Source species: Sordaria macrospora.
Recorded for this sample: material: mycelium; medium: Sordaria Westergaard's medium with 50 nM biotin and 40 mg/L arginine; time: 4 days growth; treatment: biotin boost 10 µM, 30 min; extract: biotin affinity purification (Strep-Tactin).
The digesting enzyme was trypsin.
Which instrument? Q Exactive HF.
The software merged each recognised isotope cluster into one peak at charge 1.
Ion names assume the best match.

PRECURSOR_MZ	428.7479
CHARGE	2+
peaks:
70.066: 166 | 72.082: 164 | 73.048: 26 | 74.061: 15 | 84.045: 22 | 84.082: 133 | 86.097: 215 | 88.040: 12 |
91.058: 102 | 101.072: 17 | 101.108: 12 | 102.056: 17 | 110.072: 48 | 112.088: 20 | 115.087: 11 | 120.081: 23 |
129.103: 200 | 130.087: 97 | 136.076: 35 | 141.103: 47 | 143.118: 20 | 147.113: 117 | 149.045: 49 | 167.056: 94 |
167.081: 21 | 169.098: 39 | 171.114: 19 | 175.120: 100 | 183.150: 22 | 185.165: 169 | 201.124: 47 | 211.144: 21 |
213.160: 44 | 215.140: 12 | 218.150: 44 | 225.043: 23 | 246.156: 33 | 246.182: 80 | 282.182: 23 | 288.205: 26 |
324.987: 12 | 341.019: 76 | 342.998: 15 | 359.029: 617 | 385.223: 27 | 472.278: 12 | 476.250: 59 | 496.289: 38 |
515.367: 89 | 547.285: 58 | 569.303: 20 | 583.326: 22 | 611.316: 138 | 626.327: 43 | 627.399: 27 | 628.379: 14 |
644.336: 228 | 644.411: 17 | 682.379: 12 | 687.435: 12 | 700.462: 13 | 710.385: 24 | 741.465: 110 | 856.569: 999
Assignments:
147.11 → y1
246.18 → y2
472.28 → y4
628.38 → y5
741.47 → y6
385.22 → b3
611.32 → b5
710.39 → b6
129.10 → y1-H2O
130.09 → y1-NH3
88.04 → a1
201.12 → a2
583.33 → a5
496.29 → int(LRPE)
70.07 → P immonium
72.08 → V immonium
84.05 → E-H2O immonium
84.08 → K-NH3 immonium
86.10 → L/I immonium
101.11 → K immonium
102.06 → E immonium
112.09 → R-NH3 immonium
Sequence: DLRPEVK
Estimated probability: 95%
Molecular formula: C37H65N11O12; Precursor mass error: -0.2 ppm; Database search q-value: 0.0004; Source protein: 5-methyltetrahydropteroyltriglutamate--homocysteine S-methyltransferase (SMACR_05345, A0A8S8ZWH3); Protein's organism: Sordaria macrospora; Neutral mass: 855.481 Da